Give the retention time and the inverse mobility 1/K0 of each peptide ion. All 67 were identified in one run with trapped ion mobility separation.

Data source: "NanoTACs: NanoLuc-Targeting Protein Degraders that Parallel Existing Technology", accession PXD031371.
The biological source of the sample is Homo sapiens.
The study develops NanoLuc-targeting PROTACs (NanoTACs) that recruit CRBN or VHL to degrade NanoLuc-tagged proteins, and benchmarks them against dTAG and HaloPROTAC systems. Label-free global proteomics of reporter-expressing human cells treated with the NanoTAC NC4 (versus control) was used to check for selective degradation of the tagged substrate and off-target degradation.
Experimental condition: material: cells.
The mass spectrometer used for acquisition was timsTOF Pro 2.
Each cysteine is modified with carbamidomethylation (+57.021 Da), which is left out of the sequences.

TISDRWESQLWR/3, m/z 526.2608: 78.3 min, 1/K0 0.758
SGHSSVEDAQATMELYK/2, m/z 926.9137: 60.8 min, 1/K0 1.087
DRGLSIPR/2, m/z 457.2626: 42.4 min, 1/K0 0.784
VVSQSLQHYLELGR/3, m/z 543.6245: 78.4 min, 1/K0 0.810
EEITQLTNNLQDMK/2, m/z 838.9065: 81.6 min, 1/K0 1.060
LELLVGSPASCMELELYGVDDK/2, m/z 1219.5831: 107.9 min, 1/K0 1.286
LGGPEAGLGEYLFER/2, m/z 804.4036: 95.0 min, 1/K0 1.041
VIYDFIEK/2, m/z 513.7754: 74.0 min, 1/K0 0.842
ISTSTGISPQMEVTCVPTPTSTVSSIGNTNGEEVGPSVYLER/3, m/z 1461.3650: 100.4 min, 1/K0 1.224
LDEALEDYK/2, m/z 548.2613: 55.2 min, 1/K0 0.860
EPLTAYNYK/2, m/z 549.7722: 49.9 min, 1/K0 0.866
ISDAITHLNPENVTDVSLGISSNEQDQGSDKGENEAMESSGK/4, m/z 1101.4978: 88.9 min, 1/K0 1.162
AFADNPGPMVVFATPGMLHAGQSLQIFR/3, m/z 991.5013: 108.9 min, 1/K0 1.057
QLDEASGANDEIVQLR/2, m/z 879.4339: 71.2 min, 1/K0 1.076
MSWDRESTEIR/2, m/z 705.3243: 51.8 min, 1/K0 0.977
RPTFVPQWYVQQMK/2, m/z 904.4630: 82.9 min, 1/K0 1.092
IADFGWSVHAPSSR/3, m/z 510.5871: 70.9 min, 1/K0 0.785
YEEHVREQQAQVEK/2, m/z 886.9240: 14.5 min, 1/K0 1.067
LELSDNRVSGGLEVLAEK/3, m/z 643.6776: 82.4 min, 1/K0 0.850
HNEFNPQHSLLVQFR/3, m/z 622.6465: 71.8 min, 1/K0 0.826
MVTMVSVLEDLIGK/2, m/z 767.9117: 116.8 min, 1/K0 1.007
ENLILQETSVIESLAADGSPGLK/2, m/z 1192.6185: 113.4 min, 1/K0 1.295
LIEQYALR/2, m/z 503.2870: 58.4 min, 1/K0 0.831
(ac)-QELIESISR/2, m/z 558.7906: 71.7 min, 1/K0 0.840
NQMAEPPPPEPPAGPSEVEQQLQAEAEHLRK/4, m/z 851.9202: 91.7 min, 1/K0 0.995
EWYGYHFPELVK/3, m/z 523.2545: 89.9 min, 1/K0 0.874
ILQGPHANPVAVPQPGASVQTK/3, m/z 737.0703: 62.8 min, 1/K0 0.929
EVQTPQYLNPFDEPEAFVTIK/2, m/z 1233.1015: 106.5 min, 1/K0 1.279
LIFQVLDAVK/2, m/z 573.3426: 96.3 min, 1/K0 0.888
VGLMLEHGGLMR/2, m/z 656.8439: 68.4 min, 1/K0 0.962
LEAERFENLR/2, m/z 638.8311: 52.4 min, 1/K0 0.955
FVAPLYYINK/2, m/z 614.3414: 86.6 min, 1/K0 0.901
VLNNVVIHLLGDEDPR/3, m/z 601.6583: 91.4 min, 1/K0 0.857
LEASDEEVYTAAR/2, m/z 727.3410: 54.1 min, 1/K0 0.964
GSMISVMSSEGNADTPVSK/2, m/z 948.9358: 70.9 min, 1/K0 1.109
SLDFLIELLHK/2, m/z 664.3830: 106.6 min, 1/K0 0.958
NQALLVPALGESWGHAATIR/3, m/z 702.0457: 92.8 min, 1/K0 1.003
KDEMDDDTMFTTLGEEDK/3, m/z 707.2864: 79.4 min, 1/K0 0.858
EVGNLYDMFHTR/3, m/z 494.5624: 81.5 min, 1/K0 0.789
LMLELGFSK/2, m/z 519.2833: 87.8 min, 1/K0 0.848
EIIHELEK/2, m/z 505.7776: 42.2 min, 1/K0 0.831
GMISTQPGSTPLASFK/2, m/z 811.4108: 79.5 min, 1/K0 1.030
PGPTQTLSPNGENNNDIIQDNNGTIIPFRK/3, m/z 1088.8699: 86.3 min, 1/K0 1.032
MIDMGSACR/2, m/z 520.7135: 44.7 min, 1/K0 0.826
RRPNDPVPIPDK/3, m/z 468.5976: 39.8 min, 1/K0 0.749
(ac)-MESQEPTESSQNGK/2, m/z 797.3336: 42.9 min, 1/K0 1.016
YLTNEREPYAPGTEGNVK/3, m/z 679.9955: 51.4 min, 1/K0 0.872
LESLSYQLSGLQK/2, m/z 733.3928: 77.9 min, 1/K0 0.996
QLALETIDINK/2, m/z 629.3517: 76.6 min, 1/K0 0.914
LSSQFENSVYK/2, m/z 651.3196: 54.9 min, 1/K0 0.917
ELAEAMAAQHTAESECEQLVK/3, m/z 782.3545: 76.7 min, 1/K0 0.998
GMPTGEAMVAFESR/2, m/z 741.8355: 77.8 min, 1/K0 0.951
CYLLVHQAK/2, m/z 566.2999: 41.0 min, 1/K0 0.894
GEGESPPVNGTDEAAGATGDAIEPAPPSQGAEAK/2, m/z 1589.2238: 66.9 min, 1/K0 1.418
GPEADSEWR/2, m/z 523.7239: 40.0 min, 1/K0 0.817
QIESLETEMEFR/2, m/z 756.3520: 81.6 min, 1/K0 0.989
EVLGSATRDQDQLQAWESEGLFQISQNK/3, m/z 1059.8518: 98.9 min, 1/K0 1.042
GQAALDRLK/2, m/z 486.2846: 34.7 min, 1/K0 0.831
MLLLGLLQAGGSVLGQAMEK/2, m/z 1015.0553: 116.3 min, 1/K0 1.168
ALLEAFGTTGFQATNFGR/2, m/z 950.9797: 98.6 min, 1/K0 1.127
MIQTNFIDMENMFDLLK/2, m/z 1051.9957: 115.3 min, 1/K0 1.180
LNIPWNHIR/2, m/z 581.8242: 68.4 min, 1/K0 0.895
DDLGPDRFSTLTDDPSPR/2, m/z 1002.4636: 74.5 min, 1/K0 1.128
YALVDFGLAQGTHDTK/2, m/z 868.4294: 79.4 min, 1/K0 1.179
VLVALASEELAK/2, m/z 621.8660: 77.3 min, 1/K0 0.914
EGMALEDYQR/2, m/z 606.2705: 54.1 min, 1/K0 0.895
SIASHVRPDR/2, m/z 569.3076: 12.2 min, 1/K0 0.862